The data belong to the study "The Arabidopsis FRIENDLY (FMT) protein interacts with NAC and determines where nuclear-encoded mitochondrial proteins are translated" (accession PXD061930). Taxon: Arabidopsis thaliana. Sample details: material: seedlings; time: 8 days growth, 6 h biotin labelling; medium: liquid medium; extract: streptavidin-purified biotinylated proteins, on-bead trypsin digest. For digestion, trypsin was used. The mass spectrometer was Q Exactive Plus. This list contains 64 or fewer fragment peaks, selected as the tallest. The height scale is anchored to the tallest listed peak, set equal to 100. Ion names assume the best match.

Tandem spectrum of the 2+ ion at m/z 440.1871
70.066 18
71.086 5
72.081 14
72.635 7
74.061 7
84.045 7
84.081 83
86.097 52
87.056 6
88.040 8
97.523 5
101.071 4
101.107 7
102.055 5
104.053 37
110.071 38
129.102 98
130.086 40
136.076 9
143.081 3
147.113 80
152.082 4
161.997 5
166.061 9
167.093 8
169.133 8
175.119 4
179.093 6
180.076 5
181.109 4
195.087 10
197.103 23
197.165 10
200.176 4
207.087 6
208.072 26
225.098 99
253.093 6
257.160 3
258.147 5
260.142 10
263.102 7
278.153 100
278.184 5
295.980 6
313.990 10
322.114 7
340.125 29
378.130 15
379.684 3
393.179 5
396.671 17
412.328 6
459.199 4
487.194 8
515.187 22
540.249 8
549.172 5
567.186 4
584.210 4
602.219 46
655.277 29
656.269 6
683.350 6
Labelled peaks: y1 +K = 147.113 | y2 +M = 278.153 | y3 +D = 393.179 | y4 +F = 540.249 | y5 +D = 655.277 | y6++ +H = 396.671 | b2 +SH = 225.098 | b3 +D = 340.125 | b4 +F = 487.194 | b5 +D = 602.219 | y1-H2O = 129.102 | y1-NH3 = 130.086 | y2-H2O = 260.142 | b2-H2O = 207.087 | b3-H2O = 322.114 | b5-H2O = 584.210 | a2 = 197.103 | a4 = 459.199 | internal-HD = 253.093 | internal-DF = 263.102 | internal-DFD = 378.130 | internal-HDFD = 515.187 | immonium K-NH3 = 84.081 | immonium D = 88.040 | immonium K = 101.107 | immonium M = 104.053 | immonium H = 110.071
First choice: SHDFDMK
Conf.: confident
Modifications: none
Elemental formula: C37H54N10O13S
Precursor error: +0.4 ppm
Intensity explained: 73%
Observed mass: 878.360 Da
Stretches of unproven order: none